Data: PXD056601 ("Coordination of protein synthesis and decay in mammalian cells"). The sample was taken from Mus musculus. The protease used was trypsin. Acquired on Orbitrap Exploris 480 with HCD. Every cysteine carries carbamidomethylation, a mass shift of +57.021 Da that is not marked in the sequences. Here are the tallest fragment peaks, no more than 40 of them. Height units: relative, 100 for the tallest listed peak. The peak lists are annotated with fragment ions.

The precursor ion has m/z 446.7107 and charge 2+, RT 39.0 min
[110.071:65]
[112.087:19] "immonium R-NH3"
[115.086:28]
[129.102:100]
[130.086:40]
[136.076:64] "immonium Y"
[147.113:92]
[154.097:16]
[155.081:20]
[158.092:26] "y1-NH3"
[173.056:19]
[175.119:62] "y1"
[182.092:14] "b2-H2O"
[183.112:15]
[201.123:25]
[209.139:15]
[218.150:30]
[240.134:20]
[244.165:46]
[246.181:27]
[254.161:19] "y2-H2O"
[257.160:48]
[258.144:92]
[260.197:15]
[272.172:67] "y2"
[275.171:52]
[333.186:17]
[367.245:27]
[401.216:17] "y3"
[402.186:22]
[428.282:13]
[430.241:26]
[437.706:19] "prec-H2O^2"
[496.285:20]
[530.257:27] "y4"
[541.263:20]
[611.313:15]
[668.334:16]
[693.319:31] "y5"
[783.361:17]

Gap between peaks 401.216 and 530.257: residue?
The residue matching the gap of 129.041 is glutamate (E), residue mass 129.043.

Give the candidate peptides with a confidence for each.
QAYEEPR (99%)

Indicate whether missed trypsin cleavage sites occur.
No.

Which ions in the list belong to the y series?
y1, y2, y3, y4 and y5.

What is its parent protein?
Reduced folate transporter (Slc19a1, P41438), residues 11 to 17; it is shared, with other genes numbering 1.